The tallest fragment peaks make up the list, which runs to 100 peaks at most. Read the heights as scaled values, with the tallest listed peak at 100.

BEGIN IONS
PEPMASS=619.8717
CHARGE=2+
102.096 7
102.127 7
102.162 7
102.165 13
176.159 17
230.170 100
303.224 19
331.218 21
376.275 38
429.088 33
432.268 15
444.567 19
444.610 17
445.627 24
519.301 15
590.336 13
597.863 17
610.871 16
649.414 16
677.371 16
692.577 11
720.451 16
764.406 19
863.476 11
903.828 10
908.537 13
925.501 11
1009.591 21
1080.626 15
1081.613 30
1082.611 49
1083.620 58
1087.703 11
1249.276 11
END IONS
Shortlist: {"(tmt)-TTSASSVK(tmt)": "high, 99%"}
Molecular formula: C47[13C]8H97N11[15N]2O18 | Monoisotopic mass: 1237.7284 Da | Precursor error: +0.4 ppm | Intensity explained: 46% | Protein match: Microtubule-associated protein 4 (Map4, Q5M7W5) | Location: 837-844 | Neutral mass: 1237.729 Da | Order not shown by the fragments: none
Fragment ions: 376.28: y1, 649.41: y4, 720.45: y5, 908.54: y7, 331.22: b1, 432.27: b2, 519.30: b3, 590.34: b4, 677.37: b5, 764.41: b6, 863.48: b7, 303.22: a1, 610.87: precursor-H2O++, 230.17: cleaved tag

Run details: In terms of species, the sample is from Rattus norvegicus. Sample conditions: strain: INS-1E; material: cell lysate; medium: Krebs-Ringer bicarbonate HEPES buffer; multiplexed conditions: high glucose 16.7 mM and low glucose 2.5 mM at 5, 30 and 60 min. Digestion protease: trypsin. Measured on LTQ Orbitrap Elite.